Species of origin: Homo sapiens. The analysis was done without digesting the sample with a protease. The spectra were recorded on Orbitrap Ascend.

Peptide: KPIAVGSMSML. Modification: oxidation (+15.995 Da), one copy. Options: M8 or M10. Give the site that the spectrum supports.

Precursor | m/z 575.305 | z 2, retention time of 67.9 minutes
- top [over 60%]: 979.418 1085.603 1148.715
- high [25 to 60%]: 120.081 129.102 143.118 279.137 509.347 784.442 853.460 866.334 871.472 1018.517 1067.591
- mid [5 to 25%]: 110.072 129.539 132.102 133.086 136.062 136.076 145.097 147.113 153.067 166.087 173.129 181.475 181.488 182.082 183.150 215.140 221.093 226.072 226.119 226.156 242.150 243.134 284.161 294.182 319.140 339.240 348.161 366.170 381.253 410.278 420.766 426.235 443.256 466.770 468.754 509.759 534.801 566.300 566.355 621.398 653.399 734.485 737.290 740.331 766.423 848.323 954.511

Answer: M10 (KPIAVGSMSM[+15.9949]L). What is seen for y2 at 279.137, b8 at 784.442 and b9 at 871.472 fits M10 and does not fit M8.

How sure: 99%
Fragment matches: 871.472 b9, 784.442 b8, 853.460 b9-H2O, 279.137 y2, 509.347 b5, 1018.517 b10, 366.170 y3, 653.399 b7, 410.278 b4, 215.140 y2-CH4SO, 954.511 b10-CH4SO, 132.102 y1, 766.423 b8-H2O, 740.331 y7, 566.300 p-H2O 2+, 509.759 b10 2+, 339.240 b3, 226.156 b2, 381.253 int(PIAV), 348.161 y3-H2O